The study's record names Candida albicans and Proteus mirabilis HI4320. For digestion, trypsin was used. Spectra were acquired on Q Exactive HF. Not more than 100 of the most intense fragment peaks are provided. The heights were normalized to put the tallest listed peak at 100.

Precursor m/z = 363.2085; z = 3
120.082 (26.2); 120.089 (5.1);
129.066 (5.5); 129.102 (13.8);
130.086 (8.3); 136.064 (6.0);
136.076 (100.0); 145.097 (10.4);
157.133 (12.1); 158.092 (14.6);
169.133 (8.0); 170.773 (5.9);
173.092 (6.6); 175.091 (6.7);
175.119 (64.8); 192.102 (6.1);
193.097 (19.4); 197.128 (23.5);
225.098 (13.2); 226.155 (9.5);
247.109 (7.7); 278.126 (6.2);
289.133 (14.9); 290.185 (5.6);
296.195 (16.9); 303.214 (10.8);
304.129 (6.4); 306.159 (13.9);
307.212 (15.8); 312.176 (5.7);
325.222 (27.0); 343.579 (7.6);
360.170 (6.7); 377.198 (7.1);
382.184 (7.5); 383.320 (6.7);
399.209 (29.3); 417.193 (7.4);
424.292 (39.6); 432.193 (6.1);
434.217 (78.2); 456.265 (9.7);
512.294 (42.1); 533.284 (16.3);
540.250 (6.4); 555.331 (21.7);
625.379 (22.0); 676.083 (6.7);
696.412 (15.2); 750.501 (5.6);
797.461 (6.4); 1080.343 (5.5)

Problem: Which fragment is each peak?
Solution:
y1 +R: 175.119
y2 +M: 306.159
y3 +A: 377.198
y4 +G: 434.217
y5 +V: 533.284
b2 +KP: 226.155
b3 +V: 325.222
b4 +V: 424.292
b5 +M: 555.331
y1-NH3: 158.092
y2-NH3: 289.133
y3-NH3: 360.170
y4-NH3: 417.193
b3-H2O: 307.212
int PVV: 296.195

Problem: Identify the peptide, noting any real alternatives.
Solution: KPVVMVGAMR (near certain, 99%)

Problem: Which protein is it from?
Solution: asparaginase (ansB, B4EVA1, Proteus mirabilis), residues 127 to 136.

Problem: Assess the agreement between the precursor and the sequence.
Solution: The m/z should be 363.2087 in theory, so the error is -0.5 ppm.

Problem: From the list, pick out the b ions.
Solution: b2, b3, b4 and b5.

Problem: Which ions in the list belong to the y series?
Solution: y1, y2, y3, y4 and y5.